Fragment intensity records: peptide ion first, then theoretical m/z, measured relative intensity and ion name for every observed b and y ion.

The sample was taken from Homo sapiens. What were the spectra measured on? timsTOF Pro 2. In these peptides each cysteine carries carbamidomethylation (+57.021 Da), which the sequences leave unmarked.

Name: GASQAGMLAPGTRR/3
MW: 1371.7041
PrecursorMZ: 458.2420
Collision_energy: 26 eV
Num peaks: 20
216.098 17 b3
293.675 14 y5++
344.156 14 b4
385.735 12 y7++
415.194 7 b5
451.255 18 y8++
479.766 78 y9++
489.289 5 y4
515.285 100 y10++
579.314 19 y11++
586.342 24 y5
599.804 9 b13++
603.255 9 b7
622.830 30 y12++
657.379 11 y6
716.340 4 b8
770.463 10 y7
901.504 10 y8
958.525 7 y9
1029.562 4 y10

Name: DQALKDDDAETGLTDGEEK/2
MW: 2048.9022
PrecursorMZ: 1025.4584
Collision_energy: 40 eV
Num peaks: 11
315.130 88 b3
428.214 100 b4
462.219 91 y4
577.246 54 y5
678.294 72 y6
786.363 84 b7
791.378 55 y7
848.400 37 y8
901.390 51 b8
1149.527 16 y11
1494.608 61 y14

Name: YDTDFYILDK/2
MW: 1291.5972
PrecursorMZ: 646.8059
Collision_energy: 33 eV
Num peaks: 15
262.140 28 y2
279.098 42 b2
375.224 57 y3
380.145 18 b3
488.308 40 y4
495.172 54 b4
642.241 51 b5
651.371 91 y5
798.440 59 y6
805.304 21 b6
913.467 59 y7
918.388 27 b7
1014.514 100 y8
1031.472 14 b8
1129.541 89 y9